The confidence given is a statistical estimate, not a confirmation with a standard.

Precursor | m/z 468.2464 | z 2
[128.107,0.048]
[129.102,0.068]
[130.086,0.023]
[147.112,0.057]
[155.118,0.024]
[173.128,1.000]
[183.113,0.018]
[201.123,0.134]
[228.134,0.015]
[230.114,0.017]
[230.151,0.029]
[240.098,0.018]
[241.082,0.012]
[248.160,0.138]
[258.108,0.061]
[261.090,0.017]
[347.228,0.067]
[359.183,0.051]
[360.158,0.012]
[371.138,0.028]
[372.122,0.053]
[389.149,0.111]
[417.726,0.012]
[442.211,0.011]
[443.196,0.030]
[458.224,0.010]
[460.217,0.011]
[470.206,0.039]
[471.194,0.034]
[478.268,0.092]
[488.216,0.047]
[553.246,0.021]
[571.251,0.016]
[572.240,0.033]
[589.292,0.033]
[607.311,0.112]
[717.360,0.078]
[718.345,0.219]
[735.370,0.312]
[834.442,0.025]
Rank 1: TVQEMVTK
Conf.: secure
Runners-up: none
Formula: C39H70N10O14S
Share of listed intensity explained: 90%
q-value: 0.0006
Neutral mass: 934.478 Da
Annotated peaks:
y1-H2O: 129.102
y1-NH3: 130.086
y1: 147.112
a2: 173.128
b2-H2O: 183.113
b2: 201.123
VQ internal: 228.134
QE-CO internal: 230.114
y2-H2O: 230.151
QE-H2O internal: 240.098
y2: 248.160
QE internal: 258.108
EM internal: 261.090
y3: 347.228
y6-H2O^2: 359.183
EMV internal: 360.158
QEM-H2O internal: 371.138
QEM internal: 389.149
y7^2: 417.726
b4: 458.224
y4: 478.268
VQEM internal: 488.216
b5-H2O: 571.251
b5-NH3: 572.240
y5: 607.311
y6-H2O: 717.360
y6-NH3: 718.345
y6: 735.370
y7: 834.442

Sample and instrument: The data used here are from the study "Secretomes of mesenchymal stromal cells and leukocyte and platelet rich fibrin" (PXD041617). The sample comes from Homo sapiens. Sample conditions: material: L-PRF conditioned medium; extract: conditioned medium, 3 kDa ultrafiltration. enzyme=trypsin. Note that the data were acquired on LTQ Orbitrap Elite with HCD fragmentation.